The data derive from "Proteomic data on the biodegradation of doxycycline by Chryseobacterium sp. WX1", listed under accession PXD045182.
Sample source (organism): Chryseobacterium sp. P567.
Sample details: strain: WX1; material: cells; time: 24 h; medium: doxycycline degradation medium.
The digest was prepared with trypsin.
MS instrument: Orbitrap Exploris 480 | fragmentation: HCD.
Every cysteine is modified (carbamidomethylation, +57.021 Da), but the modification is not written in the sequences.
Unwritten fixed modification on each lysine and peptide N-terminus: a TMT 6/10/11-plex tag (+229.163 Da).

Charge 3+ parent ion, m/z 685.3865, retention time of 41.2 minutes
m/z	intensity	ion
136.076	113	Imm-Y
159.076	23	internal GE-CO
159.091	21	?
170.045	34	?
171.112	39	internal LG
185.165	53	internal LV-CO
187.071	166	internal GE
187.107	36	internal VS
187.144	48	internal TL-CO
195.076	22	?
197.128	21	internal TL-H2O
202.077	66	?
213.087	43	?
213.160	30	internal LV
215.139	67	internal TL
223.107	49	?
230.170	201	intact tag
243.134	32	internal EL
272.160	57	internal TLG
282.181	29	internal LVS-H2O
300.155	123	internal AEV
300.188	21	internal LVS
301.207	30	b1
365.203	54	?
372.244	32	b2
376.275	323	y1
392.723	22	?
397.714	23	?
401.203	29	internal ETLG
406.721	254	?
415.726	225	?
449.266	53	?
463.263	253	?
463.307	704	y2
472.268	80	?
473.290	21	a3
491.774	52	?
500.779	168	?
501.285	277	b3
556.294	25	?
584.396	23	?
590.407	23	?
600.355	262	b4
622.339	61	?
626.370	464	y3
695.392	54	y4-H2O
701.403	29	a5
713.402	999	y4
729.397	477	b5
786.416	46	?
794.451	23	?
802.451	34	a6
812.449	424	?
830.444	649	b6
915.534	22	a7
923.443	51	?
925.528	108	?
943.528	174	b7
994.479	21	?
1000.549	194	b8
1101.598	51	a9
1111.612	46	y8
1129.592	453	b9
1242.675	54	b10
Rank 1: AAEVETLGELVSYSK [0.99]
Modified residues: only the fixed ones
Formula: C86[13C]8H154N18[15N]2O30
Explained intensity: 74%
Backbone bonds with an ion: 14 of 14
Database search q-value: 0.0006
Order not fixed by the main ion series: none